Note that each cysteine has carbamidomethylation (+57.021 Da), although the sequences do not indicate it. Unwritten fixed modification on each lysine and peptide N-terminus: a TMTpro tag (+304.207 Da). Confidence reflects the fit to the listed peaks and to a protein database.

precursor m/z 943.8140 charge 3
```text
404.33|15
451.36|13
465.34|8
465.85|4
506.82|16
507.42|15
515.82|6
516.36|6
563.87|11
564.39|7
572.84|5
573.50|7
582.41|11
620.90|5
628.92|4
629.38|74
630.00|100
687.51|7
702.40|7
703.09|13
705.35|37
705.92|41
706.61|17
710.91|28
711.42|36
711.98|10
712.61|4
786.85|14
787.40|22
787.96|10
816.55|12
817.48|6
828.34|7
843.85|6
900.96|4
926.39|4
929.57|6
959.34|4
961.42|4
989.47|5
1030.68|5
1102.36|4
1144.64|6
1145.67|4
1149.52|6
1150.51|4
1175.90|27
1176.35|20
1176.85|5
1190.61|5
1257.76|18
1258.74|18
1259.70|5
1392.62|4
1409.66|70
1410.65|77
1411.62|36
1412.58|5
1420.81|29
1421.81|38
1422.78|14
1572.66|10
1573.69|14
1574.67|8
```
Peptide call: VPSVELTNLYPYCDYEMK (almost certain, 99%)
PTMs: only the fixed ones; Calculated monoisotopic mass: 2828.4262 Da; Mass error: -2.1 ppm; Intensity explained: 41%; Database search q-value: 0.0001; Species: Homo sapiens; Neutral mass: 2828.420 Da
Peak labels: 629.38 = b9++, 1409.66 = y8, 705.35 = y8++, 711.42 = y3, 1420.81 = b10, 710.91 = b10++, 1257.76 = b9, 404.33 = b1, 786.85 = y9++, 451.36 = y1, 816.55 = b5, 582.41 = y2, 1572.66 = y9, 564.39 = y2-H2O, 687.51 = b4, 1149.52 = y6, 817.48 = b5 isotope, 929.57 = b6, 1144.64 = b8, 1030.68 = b7, 989.47 = y5, 1150.51 = y6 isotope, 1145.67 = b8 isotope, 1392.62 = y8-NH3

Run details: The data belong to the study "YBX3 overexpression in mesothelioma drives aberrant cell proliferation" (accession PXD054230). Sample organism: Homo sapiens. The sample: material: cultured cells; mixed conditions: mesothelioma patient-derived cell lines 7T, 8T, 13T and healthy primary control cells. The proteins had been digested by trypsin. MS instrument: Orbitrap Fusion Lumos | fragmentation: CID. Fragment tolerance: 0.5 m/z.